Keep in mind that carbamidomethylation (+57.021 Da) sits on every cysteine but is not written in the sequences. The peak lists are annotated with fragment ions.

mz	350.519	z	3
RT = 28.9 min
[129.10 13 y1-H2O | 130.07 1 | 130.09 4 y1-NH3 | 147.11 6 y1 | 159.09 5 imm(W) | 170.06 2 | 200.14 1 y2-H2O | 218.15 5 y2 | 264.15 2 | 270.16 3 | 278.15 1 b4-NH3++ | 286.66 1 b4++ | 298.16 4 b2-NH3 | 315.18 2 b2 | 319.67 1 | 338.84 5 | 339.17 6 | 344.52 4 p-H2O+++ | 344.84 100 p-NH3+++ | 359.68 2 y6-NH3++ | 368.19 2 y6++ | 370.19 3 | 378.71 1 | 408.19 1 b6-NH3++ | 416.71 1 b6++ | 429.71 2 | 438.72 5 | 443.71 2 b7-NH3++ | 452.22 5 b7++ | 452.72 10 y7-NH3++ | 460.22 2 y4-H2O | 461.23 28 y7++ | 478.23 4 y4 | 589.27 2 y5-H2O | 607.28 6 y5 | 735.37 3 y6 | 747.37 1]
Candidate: KWKEEMAK - 0.99
PTMs: none | Monoisotopic mass: 1048.5376 Da | Matched intensity: 87% | Backbone bonds with an ion: 6 of 7 | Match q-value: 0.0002

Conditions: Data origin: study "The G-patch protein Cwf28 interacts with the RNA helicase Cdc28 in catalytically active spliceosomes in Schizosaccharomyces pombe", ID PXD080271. organism=Schizosaccharomyces pombe. The peptides come from proteins digested with trypsin. The instrument was LTQ Orbitrap Elite, and the fragmentation method was HCD.